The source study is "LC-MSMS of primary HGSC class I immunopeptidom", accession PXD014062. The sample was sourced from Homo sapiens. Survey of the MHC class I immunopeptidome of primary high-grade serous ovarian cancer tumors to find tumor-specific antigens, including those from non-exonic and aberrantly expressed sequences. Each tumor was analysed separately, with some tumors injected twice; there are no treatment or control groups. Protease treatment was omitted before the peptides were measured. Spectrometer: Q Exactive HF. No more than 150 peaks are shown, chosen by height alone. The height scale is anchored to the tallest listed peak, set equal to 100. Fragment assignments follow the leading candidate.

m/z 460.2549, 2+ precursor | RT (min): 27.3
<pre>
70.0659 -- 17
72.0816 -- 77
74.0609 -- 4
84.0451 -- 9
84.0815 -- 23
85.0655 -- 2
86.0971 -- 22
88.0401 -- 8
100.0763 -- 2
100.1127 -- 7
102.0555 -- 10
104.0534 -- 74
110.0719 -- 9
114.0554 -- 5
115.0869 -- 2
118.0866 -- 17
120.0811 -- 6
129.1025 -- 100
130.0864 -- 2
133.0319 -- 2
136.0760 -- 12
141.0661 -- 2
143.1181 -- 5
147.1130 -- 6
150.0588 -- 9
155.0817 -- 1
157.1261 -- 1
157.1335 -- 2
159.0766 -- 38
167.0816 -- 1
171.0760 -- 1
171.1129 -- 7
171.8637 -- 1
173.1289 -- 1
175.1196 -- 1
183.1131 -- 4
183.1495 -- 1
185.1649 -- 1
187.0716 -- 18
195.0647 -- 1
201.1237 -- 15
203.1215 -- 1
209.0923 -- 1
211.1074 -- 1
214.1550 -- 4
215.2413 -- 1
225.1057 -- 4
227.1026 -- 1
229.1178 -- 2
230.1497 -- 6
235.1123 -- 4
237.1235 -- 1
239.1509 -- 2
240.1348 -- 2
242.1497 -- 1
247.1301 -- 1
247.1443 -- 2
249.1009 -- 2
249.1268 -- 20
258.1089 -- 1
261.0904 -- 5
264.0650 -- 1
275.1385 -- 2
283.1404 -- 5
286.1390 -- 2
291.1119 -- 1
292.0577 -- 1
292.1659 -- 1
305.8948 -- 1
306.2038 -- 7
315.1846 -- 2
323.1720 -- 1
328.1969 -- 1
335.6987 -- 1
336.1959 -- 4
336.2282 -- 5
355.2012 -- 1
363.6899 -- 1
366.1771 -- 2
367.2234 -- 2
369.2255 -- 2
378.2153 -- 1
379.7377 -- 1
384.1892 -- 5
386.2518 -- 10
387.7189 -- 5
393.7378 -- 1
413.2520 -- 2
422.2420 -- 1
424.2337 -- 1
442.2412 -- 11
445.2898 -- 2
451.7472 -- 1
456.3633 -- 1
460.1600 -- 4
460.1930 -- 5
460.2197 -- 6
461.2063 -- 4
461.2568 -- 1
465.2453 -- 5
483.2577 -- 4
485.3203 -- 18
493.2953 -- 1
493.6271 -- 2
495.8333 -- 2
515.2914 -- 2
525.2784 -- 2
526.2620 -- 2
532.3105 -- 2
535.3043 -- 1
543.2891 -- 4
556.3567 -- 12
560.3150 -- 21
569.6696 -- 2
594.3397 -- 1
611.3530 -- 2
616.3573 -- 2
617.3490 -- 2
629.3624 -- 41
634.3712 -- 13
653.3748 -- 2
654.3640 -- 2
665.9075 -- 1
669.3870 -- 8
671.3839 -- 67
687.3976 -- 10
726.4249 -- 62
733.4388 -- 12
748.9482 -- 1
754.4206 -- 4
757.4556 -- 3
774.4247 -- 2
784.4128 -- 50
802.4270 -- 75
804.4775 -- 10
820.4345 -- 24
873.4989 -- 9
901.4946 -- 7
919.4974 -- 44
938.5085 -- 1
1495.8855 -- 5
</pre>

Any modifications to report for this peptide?
None.

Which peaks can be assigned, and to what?
mz,ion
118.0866,y_1
249.1268,y_2
634.3712,y_5
733.4388,y_6
367.2234,y_6²⁺
804.4775,y_7
187.0716,b_2
286.1390,b_3
442.2412,b_4
543.2891,b_5
671.3839,b_6
336.1959,b_6²⁺
802.4270,b_7
100.0763,y_1-H2O
616.3573,y_5-H2O
617.3490,y_5-NH3
393.7378,y_7-H2O²⁺
424.2337,b_4-H2O
525.2784,b_5-H2O
526.2620,b_5-NH3
653.3748,b_6-H2O
654.3640,b_6-NH3
784.4128,b_7-H2O
88.0401,a_1
159.0766,a_2
515.2914,a_5
774.4247,a_7
451.7472,precursor-NH3²⁺
143.1181,int(AV-CO)
171.1129,int(AV)
230.1497,int(TK)
386.2518,int(RTK)
485.3203,int(VRTK)
72.0816,imm V
74.0609,imm T
84.0815,imm K-NH3
104.0534,imm M

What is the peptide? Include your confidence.
DAVRTKMV [0.99]

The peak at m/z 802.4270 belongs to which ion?
Peak m/z 802.4270 -> b_7: the first 7 residues (DAVRTKM), charge 1+.